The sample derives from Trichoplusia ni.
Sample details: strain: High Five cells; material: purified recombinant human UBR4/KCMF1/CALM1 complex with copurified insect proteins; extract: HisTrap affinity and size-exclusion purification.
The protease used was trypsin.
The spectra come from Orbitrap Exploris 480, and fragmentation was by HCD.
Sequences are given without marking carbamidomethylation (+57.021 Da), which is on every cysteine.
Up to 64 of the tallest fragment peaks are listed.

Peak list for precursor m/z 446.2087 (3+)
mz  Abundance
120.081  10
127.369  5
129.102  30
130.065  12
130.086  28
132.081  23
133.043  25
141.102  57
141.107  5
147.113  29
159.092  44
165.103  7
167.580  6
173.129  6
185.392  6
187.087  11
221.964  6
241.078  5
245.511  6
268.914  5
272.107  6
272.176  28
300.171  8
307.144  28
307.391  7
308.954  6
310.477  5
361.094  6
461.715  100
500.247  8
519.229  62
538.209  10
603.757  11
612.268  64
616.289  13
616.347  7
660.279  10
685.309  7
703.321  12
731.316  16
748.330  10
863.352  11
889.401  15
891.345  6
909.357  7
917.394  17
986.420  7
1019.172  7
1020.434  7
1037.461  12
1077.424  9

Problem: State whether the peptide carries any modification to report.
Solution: The answer is no.

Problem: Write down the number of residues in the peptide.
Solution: It contains 10 residues.

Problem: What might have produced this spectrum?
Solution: LWDIRDCACK
Probability correct: 99%
Not ruled out: -

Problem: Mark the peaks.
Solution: 461.715 (y7++); 612.268 (y9++); 519.229 (y8++); 159.092 (immonium W); 129.102 (y1-H2O); 147.113 (y1); 272.176 (a2); 307.144 (y2); 130.086 (y1-NH3); 133.043 (immonium C(cam)); 1037.461 (y8); 603.757 (y9-NH3++); 538.209 (y4); 300.171 (b2); 500.247 (DIRD internal); 1020.434 (y8-NH3)

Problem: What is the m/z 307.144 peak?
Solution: Peak m/z 307.144 -> y2: the last 2 residues (CK), charge 1+.